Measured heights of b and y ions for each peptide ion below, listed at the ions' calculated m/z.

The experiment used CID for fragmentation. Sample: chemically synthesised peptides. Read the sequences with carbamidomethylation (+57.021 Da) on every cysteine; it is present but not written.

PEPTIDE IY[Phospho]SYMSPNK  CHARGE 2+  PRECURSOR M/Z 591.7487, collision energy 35
826.376/100%(y7) 357.121/80%(b2)
576.281/78%(y5) 445.241/69%(y4)
358.208/34%(y3) 535.207/30%(y8++)
444.153/29%(b3) 1069.406/27%(y8)
739.344/21%(y6) 738.257/19%(b5)
607.216/14%(b4) 825.289/9%(b6)
1036.385/9%(b8) 261.156/8%(y2)
413.692/4%(y7++) 922.342/4%(b7)
223.124/2%(y4++) 370.176/1%(y6++)

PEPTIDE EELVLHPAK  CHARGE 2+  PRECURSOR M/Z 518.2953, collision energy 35
565.346/100%(y5) 315.203/75%(y3)
664.414/66%(y6) 452.262/63%(y4)
777.498/48%(y7) 721.388/35%(b6)
389.253/30%(y7++) 471.245/27%(b4)
226.634/26%(y4++) 372.177/26%(b3)
259.092/25%(b2) 584.329/20%(b5)
445.243/17%(b8++) 889.478/14%(b8)
332.711/7%(y6++) 409.724/6%(b7++)
218.150/4%(y2) 361.198/4%(b6++)
818.441/4%(b7) 906.541/3%(y8)
147.113/2%(y1) 283.176/2%(y5++)

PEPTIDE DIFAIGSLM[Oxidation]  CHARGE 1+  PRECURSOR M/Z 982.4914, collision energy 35
817.445/100%(b8) 704.361/64%(b7)
536.275/59%(y5) 754.380/45%(y7)
560.308/41%(b5) 617.329/36%(b6)
607.312/34%(y6) 447.224/32%(b4)
423.191/25%(y4) 376.187/9%(b3)
867.464/7%(y8) 366.169/5%(y3)

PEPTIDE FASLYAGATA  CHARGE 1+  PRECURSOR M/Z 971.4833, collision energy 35
882.436/100%(b9) 781.388/34%(b8)
653.329/11%(b6) 753.378/11%(y8)
710.351/9%(b7) 582.292/5%(b5)
553.262/4%(y6) 824.415/4%(y9)
390.198/2%(y5) 666.346/2%(y7)

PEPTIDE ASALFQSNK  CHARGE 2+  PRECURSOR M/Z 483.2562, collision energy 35
623.315/100%(y5) 736.399/36%(y6)
807.436/35%(y7) 343.198/33%(b4)
476.246/29%(y4) 404.222/26%(y7++)
348.188/23%(y3) 618.325/20%(b6)
230.114/14%(b3) 447.738/11%(y8++)
490.266/9%(b5) 159.076/6%(b2)
261.156/5%(y2) 705.357/4%(b7)
368.703/3%(y6++) 819.400/3%(b8)
894.468/2%(y8) 147.113/1%(y1)
312.161/1%(y5++)

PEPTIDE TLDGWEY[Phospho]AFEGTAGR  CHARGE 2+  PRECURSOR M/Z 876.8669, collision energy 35
461.247/100%(y5) 1051.424/90%(y9)
737.358/83%(y7) 1180.467/80%(y10)
808.395/78%(y8) 769.801/65%(y13++)
590.289/63%(y6) 1163.444/42%(b9)
1292.487/40%(b10) 1423.568/40%(y12)
683.777/33%(y11++) 945.339/27%(b7)
1016.376/27%(b8) 1538.595/24%(y13)
712.288/21%(y12++) 702.309/19%(b6)
1366.546/18%(y11) 303.178/16%(y3)
573.267/15%(b5) 404.225/13%(y4)
526.216/13%(y9++) 330.166/12%(b3)
826.343/12%(y14++) 1450.556/11%(b12)
1349.509/9%(b11) 1521.593/9%(b13)
1578.615/8%(b14) 387.187/3%(b4)
404.701/2%(y8++) 369.182/1%(y7++)